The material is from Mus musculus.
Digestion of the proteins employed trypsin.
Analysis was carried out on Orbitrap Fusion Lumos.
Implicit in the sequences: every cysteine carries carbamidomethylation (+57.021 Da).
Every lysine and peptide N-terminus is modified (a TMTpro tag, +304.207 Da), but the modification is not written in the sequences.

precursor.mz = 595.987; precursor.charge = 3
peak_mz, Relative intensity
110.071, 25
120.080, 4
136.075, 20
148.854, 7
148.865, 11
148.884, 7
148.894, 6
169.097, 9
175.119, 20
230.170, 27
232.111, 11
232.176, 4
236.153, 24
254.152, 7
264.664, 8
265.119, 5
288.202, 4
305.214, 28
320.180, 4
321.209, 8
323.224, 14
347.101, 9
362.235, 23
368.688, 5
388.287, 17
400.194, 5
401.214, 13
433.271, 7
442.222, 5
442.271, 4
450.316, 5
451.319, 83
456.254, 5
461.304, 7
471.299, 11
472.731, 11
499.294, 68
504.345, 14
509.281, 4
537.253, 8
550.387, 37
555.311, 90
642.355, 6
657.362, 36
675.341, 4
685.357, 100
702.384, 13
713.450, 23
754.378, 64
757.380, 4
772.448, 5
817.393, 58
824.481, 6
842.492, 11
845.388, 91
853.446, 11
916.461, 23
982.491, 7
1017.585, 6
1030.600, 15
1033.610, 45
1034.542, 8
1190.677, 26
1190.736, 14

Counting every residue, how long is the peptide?
The peptide has 10 residues.

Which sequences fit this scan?
GHGECVEYVK
Est. probability: 0.99
Other candidates: nothing close

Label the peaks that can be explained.
110.071 (imm(H)), 136.075 (imm(Y)), 305.214 (intact tag), 347.101 (internal GEC), 362.235 (b1), 451.319 (y1), 471.299 (a2), 472.731 (b6 2+), 499.294 (b2), 537.253 (b7 2+), 550.387 (y2), 657.362 (a4), 685.357 (b4), 713.450 (y3), 817.393 (a5), 824.481 (y4-H2O), 842.492 (y4), 845.388 (b5)

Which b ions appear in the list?
b1, b2, b4, b5, b6 and b7.

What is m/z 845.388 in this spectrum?
The signal at m/z 845.388 corresponds to b5, namely the first 5 residues (GHGEC), charge 1+.

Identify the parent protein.
Histone deacetylase 3 (Hdac3, O88895), residues 275 to 284.